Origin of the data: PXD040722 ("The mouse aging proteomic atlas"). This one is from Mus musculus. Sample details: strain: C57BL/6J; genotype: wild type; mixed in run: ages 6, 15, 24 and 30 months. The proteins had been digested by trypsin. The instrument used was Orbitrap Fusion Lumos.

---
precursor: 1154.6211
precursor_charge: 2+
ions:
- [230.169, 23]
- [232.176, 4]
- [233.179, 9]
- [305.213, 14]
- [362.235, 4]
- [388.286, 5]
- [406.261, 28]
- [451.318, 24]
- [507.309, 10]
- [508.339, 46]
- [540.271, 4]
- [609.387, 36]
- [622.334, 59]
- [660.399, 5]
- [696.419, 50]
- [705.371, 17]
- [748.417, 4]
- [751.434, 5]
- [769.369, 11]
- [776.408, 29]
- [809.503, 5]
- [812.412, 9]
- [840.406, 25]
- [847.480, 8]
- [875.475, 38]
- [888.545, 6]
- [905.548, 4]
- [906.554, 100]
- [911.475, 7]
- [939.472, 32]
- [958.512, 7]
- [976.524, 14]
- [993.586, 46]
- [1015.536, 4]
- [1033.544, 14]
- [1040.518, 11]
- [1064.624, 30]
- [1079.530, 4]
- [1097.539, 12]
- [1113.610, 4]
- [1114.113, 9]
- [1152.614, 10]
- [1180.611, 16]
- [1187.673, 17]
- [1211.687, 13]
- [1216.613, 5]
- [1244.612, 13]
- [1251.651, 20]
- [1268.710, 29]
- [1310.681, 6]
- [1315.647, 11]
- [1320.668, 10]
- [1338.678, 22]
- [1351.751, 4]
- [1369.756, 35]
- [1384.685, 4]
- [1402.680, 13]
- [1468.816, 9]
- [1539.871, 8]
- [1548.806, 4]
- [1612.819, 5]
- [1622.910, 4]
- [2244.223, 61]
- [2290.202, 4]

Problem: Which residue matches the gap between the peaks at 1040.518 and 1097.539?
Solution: The spacing of 57.021 matches glycine (G), whose residue mass is 57.021.

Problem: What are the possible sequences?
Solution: [TMTpro]-TTDM[Oxidation]AVTGFASPLSTGK[TMTpro] - 99%

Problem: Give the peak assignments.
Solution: {"y1": 451.318, "y2": 508.339, "y3": 609.387, "y4": 696.419, "y5": 809.503, "y6": 906.554, "y7": 993.586, "y8": 1064.624, "y9": 1211.687, "y10": 1268.710, "y11": 1369.756, "y12": 1468.816, "y13": 1539.871, "b1": 406.261, "b2": 507.309, "b3": 622.334, "b4": 769.369, "b5": 840.406, "b6": 939.472, "b7": 1040.518, "b8": 1097.539, "b9": 1244.612, "b10": 1315.647, "b11": 1402.680, "b13": 1612.819, "y6-H2O": 888.545, "y11-H2O": 1351.751, "y14-CH4SO": 1622.910, "b4-CH4SO": 705.371, "b5-CH4SO": 776.408, "b6-CH4SO": 875.475, "b7-CH4SO": 976.524, "b8-CH4SO": 1033.544, "b8-H2O": 1079.530, "b9-CH4SO": 1180.611, "b10-CH4SO": 1251.651, "b11-CH4SO": 1338.678, "a5": 812.412, "a6": 911.475, "a9": 1216.613, "whole tag": 305.213}

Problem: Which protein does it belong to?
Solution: Collagen alpha-1(XV) chain (Col15a1, O35206), residues 1323 to 1339.